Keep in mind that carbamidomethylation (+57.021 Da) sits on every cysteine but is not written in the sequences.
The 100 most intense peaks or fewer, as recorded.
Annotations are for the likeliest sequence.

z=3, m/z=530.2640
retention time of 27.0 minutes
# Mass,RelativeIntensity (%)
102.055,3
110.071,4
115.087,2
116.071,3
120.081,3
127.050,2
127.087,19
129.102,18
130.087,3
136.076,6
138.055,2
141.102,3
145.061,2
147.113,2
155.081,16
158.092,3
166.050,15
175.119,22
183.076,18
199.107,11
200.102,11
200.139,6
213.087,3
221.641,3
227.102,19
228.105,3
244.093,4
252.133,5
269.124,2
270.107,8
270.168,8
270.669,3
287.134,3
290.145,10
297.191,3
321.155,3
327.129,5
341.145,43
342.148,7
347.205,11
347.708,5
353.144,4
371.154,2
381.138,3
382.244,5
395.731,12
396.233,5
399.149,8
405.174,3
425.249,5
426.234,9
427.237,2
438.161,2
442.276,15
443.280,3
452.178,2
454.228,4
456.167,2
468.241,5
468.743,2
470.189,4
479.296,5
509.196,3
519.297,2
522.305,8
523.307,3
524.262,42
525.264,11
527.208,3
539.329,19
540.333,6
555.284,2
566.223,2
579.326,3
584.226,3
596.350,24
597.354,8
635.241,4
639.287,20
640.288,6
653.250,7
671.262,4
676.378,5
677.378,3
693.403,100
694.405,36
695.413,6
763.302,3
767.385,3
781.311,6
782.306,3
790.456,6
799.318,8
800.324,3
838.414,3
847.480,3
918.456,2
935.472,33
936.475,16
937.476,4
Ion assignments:
ion	m/z
y1	175.119
y4	442.276
y4^2	221.641
y5	539.329
y5^2	270.168
y6	596.350
y7	693.403
y7^2	347.205
y8	790.456
y8^2	395.731
y9	847.480
b2	155.081
b3	270.107
b4	327.129
b5	456.167
b6	527.208
b7	584.226
b8	671.262
b10	799.318
y1-NH3	158.092
y4-NH3	425.249
y5-NH3	522.305
y6-NH3	579.326
y7-NH3	676.378
b5-H2O	438.161
b6-H2O	509.196
b7-H2O	566.223
b8-H2O	653.250
b10-H2O	781.311
a2	127.087
prec-H2O^3	524.262
int GS-H2O	127.050
int GS	145.061
int PN(+0.98)	213.087
int GPP	252.133
int AGSA	287.134
int PN(+0.98)GE	399.149
int PN(+0.98)GEA	470.189
imm. E	102.055
y5^2+i	270.669
y7^2+i	347.708
y8^2+i	396.233
y4+i	443.280
y5-NH3+i	523.307
y5+i	540.333
y6+i	597.354
y7-NH3+i	677.378
y7+i	694.405
y7+2i	695.413
b10+i	800.324
Best candidate: GPN(+0.98)GEAGSAGPPGPPGLR
Match confidence: 0.99
Formula: C67H105N21O24
Error: +3.8 ppm
Intensity explained: 57%
Bond coverage: 14 of 17
Protein: Collagen alpha-2(I) chain (COL1A2, P08123)
Organism: Homo sapiens
Precursor neutral mass: 1587.770 Da
Order not fixed by the main ion series: G1-P2, P15-L17

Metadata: Derived from Homo sapiens. Recorded for this sample: strain: normal human dermal fibroblasts (primary); material: cell culture supernatant (secreted proteins); treatment: untreated control; method: label-free DDA, Q Exactive. Proteolysis: trypsin. Peptides were fragmented with HCD.